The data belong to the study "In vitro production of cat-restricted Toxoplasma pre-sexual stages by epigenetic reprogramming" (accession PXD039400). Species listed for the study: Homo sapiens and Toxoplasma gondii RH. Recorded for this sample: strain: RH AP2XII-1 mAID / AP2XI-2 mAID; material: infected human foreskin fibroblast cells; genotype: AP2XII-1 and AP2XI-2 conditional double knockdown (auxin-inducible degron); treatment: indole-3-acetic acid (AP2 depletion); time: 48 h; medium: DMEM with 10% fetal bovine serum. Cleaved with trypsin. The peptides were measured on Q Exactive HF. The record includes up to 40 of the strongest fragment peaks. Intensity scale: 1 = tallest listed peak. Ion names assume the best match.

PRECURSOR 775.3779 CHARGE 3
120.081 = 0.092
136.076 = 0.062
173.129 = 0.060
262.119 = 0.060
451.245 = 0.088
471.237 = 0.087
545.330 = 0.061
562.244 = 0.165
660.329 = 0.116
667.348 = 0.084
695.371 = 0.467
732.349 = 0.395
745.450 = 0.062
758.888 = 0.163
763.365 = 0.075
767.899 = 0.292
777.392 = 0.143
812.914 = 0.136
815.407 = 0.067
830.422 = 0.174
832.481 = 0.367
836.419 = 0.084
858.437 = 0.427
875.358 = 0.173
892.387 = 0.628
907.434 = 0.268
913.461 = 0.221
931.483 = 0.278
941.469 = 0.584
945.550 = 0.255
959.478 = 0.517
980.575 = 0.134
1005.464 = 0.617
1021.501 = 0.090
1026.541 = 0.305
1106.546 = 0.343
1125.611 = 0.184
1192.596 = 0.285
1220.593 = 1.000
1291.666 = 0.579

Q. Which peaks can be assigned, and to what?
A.
b9	1220.593
y8	892.387
y9	1005.464
b7-H2O	941.469
b7	959.478
b5	695.371
b6	858.437
y7	732.349
b8	1106.546
a9	1192.596
a7	931.483
y8-NH3	875.358
y5	562.244
b10++	660.329
imm. F	120.081
b3	451.245
b7-H2O++	471.237
imm. Y	136.076
internal-FN	262.119

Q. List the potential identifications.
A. RFFPFYTFNVLC(+57.02)GIDENGK
Posterior probability: 0.99
Alternatives: n/a

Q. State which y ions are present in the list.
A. y5, y7, y8 and y9.

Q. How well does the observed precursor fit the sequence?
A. The computed m/z is 775.3771; the error is therefore +1.0 ppm.

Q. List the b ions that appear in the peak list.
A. b3, b5, b6, b7, b8, b9 and b10.